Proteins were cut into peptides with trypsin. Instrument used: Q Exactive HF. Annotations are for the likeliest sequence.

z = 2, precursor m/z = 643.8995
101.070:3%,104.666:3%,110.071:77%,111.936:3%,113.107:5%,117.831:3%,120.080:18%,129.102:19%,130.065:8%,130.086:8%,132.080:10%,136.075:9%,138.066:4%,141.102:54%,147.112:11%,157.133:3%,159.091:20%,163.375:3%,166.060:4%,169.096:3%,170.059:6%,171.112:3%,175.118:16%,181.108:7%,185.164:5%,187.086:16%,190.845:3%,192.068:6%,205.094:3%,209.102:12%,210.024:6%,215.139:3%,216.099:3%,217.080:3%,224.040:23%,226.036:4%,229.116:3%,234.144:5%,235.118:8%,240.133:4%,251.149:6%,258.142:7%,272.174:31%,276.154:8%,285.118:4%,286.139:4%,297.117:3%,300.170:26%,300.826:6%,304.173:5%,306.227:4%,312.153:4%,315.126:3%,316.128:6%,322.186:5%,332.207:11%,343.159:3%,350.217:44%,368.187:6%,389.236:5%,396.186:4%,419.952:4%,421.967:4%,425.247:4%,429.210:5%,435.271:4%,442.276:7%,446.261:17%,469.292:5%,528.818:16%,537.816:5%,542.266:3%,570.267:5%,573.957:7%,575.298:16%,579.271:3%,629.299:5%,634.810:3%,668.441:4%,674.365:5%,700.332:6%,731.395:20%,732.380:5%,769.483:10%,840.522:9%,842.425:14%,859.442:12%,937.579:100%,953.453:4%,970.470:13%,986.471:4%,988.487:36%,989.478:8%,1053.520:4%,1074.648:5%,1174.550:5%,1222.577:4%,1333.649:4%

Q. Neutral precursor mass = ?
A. 1285.784 Da, calculated as (m/z − 1.00728) × 2.

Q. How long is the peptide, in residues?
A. Residue count: 12.

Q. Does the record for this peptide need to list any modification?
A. No, nothing to report.

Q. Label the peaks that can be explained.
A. 110.071 = Imm-H | 175.118 = y1 | 185.164 = a2 | 332.207 = b3-H2O | 350.217 = b3 | 425.247 = y4-NH3 | 442.276 = y4 | 469.292 = y9^2+ | 528.818 = y10-H2O^2+ | 537.816 = y10^2+ | 668.441 = y6 | 769.483 = y7 | 840.522 = y8 | 937.579 = y9 | 1074.648 = y10

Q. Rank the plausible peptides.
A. VLHPATLLPAVR (prob. 99%)
Likely co-fragmented peptide: LWEQGVEGIEK (2+, m/z 644.33): 147.112 = y1 | 276.154 = y2 | 300.170 = b2 | 389.236 = y3 | 429.210 = b3 | 446.261 = y4 | 575.298 = y5 | 674.365 = y6 | 859.442 = y8 | 988.487 = y9